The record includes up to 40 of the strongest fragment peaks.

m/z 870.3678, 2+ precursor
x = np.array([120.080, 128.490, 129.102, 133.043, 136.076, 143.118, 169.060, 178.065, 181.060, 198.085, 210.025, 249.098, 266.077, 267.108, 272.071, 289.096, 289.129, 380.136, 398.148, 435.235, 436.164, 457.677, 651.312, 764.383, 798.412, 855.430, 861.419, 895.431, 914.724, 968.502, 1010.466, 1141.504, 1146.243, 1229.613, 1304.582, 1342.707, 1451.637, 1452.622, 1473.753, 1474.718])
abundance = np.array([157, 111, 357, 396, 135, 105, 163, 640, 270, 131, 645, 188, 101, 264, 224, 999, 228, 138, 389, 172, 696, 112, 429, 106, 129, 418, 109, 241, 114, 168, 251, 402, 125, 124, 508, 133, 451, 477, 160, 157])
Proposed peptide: C(+57.02)QFYMDMLSEC(+57.02)KK (prob. 0.99)
Formula: C73H114N18O23S4
Explained intensity: 56%
Observed mass: 1738.721 Da
Stretches of unproven order: C1-Q2, S9-E10, C11-K13
Fragment assignments:
120.080: imm. F
129.102: y1-H2O
133.043: a1
136.076: imm. Y
272.071: b2-NH3
289.096: b2
289.129: C(+57.02)K internal
435.235: y3
436.164: b3
651.312: y5
764.383: y6
895.431: y7
1010.466: y8
1141.504: y9
1304.582: y10
1451.637: y11
1452.622: y11 M+1

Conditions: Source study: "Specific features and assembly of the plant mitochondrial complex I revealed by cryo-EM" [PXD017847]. organism=Brassica oleracea var. botrytis. Spectra from Q Exactive.